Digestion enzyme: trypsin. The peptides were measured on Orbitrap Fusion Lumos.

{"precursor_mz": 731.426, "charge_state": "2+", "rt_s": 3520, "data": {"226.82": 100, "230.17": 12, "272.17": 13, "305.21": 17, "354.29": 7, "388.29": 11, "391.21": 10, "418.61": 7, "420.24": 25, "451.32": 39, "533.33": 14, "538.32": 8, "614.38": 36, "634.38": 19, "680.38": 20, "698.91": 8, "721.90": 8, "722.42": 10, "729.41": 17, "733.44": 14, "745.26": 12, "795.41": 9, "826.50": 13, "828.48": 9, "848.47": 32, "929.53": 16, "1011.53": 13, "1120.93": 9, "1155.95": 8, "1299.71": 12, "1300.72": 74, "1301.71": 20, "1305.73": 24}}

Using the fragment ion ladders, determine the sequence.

Converting the precursor at m/z 731.426 (2+) to neutral mass gives 1460.837 Da.

The y-ion series, read from the C-terminus, with a start of 19.018 (water plus a proton):
y1 451.32: +432.30 = K(+304.21)
y2 614.38: +163.06 = Y
y3 729.41: +115.03 = D
y4 828.48: +99.07 = V
y5 929.53: +101.05 = T
Whole peptide (MH+) minus the last y ion: 532.31 = a gap that fits D + L/I, or E + V, or M + P, after taking off the terminal +304.21 (order open)

b ladder from the N-terminus, baseline proton = 1.007:
b1 420.24: +419.23 = D with the terminal +304.21
b2 533.33: +113.09 = L/I
b3 634.38: +101.05 = T
b4 733.44: +99.06 = V
b5 848.47: +115.03 = D
b6 1011.53: +163.06 = Y
End of the b ladder to MH+ - H2O: 432.30 = K(+304.21)

The peptide matched here is [TMTpro]-DITVDYK[TMTpro]; its mass is calculated as 1460.837 Da. Note that the steps do not separate L from I.

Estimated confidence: 0.99
Peaks accounted for: 451.32 (y1+); 614.38 (y2+); 729.41 (y3+); 828.48 (y4+); 929.53 (y5+); 420.24 (b1+); 533.33 (b2+); 634.38 (b3+); 733.44 (b4+); 848.47 (b5+); 1011.53 (b6+); 722.42 (precursor-H2O++); 305.21 (cleaved tag)